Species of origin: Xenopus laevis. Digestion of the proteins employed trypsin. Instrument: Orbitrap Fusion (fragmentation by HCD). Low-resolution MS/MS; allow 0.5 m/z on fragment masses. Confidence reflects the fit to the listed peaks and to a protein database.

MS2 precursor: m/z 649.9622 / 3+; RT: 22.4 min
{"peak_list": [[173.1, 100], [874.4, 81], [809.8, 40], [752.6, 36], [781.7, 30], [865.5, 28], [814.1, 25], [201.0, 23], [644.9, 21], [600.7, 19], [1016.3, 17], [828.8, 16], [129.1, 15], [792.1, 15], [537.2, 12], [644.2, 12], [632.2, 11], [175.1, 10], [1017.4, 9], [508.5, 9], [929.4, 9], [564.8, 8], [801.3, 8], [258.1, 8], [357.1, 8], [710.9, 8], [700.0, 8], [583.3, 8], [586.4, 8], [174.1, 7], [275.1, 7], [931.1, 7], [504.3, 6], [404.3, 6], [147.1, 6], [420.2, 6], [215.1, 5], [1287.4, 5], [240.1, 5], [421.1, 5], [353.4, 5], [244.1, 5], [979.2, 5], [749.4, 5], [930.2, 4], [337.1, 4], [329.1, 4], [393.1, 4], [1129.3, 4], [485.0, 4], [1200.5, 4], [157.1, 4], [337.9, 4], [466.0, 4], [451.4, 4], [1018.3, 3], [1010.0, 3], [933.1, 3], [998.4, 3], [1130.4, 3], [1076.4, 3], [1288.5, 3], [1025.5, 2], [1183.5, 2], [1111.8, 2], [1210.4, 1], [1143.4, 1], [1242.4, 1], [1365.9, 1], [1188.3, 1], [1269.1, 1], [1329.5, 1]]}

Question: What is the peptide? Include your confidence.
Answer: SLEDSESALSHDKENMR
Estimated confidence: very strong, 99%

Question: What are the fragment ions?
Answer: {"157.1": "y1-H2O", "173.1": "a2", "175.1": "y1", "201.0": "b2", "275.1": "y4++", "420.2": "y3", "508.5": "y8++", "583.3": "y15+++", "600.7": "y10++", "752.6": "y13++", "792.1": "y6", "809.8": "y14++", "865.5": "y15-H2O++", "874.4": "y15++", "929.4": "y7", "930.2": "y7 isotope", "931.1": "y16++", "998.4": "y8-H2O", "1016.3": "y8", "1017.4": "y8 isotope", "1129.3": "y9", "1130.4": "y9 isotope", "1200.5": "y10", "1287.4": "y11", "1288.5": "y11 isotope"}

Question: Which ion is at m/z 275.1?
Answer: At m/z 275.1: y4++, corresponding to the last 4 residues (ENMR), charge 2+.

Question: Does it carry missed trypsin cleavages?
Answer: Number missed: 1, directly after K13.

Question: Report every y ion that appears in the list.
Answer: y1, y3, y4, y6, y7, y8, y9, y10, y11, y13, y14, y15 and y16.